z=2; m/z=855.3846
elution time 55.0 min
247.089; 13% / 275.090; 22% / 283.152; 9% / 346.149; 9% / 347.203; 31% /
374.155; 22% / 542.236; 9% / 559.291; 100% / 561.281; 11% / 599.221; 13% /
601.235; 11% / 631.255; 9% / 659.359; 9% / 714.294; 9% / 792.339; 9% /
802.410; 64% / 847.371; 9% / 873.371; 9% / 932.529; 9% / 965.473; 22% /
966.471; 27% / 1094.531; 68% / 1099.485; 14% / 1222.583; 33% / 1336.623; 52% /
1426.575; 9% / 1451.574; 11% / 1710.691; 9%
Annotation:
- 347.203: y3
- 559.291: y5
- 802.410: y8
- 965.473: y9
- 1094.531: y10
- 1222.583: y11
- 1336.623: y12
- 374.155: b3
- 599.221: b5-NH3
- 247.089: a2
- 346.149: a3
- 966.471: y9 isotope
First choice: NC[Carbamidomethyl]VNQEYGSVPDTAR
Match probability: 99%
Modifications: carbamidomethylation on C2; Formula: C69H108N22O27S; Calculated monoisotopic mass: 1708.7475 Da; Precursor mass error: +4.2 ppm; Matched intensity: 73%; Bonds covered: 7 of 14; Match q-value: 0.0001; Precursor neutral mass: 1708.755 Da; Residues the ladder does not order: N1-V3, G8-V10, P11-D12, T13-R15

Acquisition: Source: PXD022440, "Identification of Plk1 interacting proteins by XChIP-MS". Derived from Xenopus laevis. The sample: material: chromatin immunoprecipitate from sperm nuclei replicated in egg extract; extract: formaldehyde cross-linked chromatin immunoprecipitation, in-gel tryptic digest. Proteins were proteolysed with trypsin. Instrument = TripleTOF 4600.